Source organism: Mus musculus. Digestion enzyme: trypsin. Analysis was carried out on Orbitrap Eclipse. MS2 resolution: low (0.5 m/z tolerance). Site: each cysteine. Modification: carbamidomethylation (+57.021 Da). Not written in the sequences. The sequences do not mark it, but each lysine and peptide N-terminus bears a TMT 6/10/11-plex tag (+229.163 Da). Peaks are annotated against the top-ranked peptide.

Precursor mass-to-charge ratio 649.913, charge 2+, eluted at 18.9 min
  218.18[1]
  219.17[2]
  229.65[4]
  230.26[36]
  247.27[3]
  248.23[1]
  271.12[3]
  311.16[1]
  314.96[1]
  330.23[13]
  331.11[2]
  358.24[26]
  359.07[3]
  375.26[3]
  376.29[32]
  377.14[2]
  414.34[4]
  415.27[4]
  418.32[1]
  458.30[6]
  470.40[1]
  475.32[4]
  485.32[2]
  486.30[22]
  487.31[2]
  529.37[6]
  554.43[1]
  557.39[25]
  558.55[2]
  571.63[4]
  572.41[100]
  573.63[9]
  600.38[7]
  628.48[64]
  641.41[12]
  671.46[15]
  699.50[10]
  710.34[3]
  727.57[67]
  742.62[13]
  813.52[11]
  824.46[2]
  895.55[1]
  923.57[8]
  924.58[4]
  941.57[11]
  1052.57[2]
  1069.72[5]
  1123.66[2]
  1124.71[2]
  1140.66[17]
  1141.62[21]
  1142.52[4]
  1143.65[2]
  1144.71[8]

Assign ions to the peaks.
376.29 is y1 +K, 475.32 is y2 +V, 572.41 is y3 +P, 671.46 is y4 +V, 742.62 is y5 +A, 813.52 is y6 +A, 941.57 is y7 +Q, 358.24 is b1 +Q, 486.30 is b2 +Q, 557.39 is b3 +A, 628.48 is b4 +A, 727.57 is b5 +V, 824.46 is b6 +P, 923.57 is b7 +V, 554.43 is y3-H2O, 710.34 is b5-NH3, 330.23 is a1, 529.37 is a3, 600.38 is a4, 699.50 is a5, 359.07 is b1 iso1, 377.14 is y1 iso1, 487.31 is b2 iso1, 558.55 is b3 iso1

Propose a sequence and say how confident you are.
1. QQAAVPVK: 0.99

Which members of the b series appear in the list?
b1, b2, b3, b4, b5, b6 and b7.